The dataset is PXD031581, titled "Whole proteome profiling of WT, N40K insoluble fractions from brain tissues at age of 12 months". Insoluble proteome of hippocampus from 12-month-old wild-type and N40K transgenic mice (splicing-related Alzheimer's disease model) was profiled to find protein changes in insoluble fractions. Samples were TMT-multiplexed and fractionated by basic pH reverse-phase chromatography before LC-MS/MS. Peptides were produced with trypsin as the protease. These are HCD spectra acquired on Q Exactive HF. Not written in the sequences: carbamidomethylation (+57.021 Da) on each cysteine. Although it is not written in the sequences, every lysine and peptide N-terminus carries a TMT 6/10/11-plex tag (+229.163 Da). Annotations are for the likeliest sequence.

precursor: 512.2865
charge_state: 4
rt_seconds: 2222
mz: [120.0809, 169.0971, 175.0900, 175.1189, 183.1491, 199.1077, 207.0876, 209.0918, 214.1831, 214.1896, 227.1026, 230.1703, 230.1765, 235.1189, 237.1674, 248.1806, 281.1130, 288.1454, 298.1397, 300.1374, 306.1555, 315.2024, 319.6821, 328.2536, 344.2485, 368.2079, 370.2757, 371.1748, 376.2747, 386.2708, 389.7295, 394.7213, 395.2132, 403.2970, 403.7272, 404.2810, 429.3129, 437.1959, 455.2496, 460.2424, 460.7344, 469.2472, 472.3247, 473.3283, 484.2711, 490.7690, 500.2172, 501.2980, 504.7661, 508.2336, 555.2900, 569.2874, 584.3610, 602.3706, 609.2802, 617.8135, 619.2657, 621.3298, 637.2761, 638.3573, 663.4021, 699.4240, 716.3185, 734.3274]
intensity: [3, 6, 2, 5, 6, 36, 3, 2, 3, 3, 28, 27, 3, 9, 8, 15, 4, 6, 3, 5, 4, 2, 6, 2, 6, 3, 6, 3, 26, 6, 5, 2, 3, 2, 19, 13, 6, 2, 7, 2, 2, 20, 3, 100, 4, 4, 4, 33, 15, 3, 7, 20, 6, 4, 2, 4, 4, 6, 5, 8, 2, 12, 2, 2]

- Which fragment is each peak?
  376.2747 y1; 473.3283 y2; 237.1674 y2++; 602.3706 y3; 699.4240 y4; 386.2708 b1; 501.2980 b2; 638.3573 b3; 319.6821 b3++; 368.2079 b4++; 403.7272 b5++; 469.2472 b6++; 504.7661 b7++; 569.2874 b8++; 617.8135 b9++; 584.3610 y3-H2O; 484.2711 b2-NH3; 621.3298 b3-NH3; 394.7213 b5-H2O++; 395.2132 b5-NH3++; 460.2424 b6-H2O++; 460.7344 b6-NH3++; 169.0971 int PA; 199.1077 int EP-CO; 209.0918 int EP-H2O; 227.1026 int EP; 235.1189 int HP; 298.1397 int AEP; 300.1374 int PAM; 306.1555 int HPA; 371.1748 int PAMA; 437.1959 int HPAM; 500.2172 int PAMAE; 230.1703 whole tag

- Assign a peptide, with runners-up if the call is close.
  RDHPAMAEPLPEPK
Confidence: near certain, 99%

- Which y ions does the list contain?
  y1, y2, y3 and y4.

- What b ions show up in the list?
  b1, b2, b3, b4, b5, b6, b7, b8 and b9.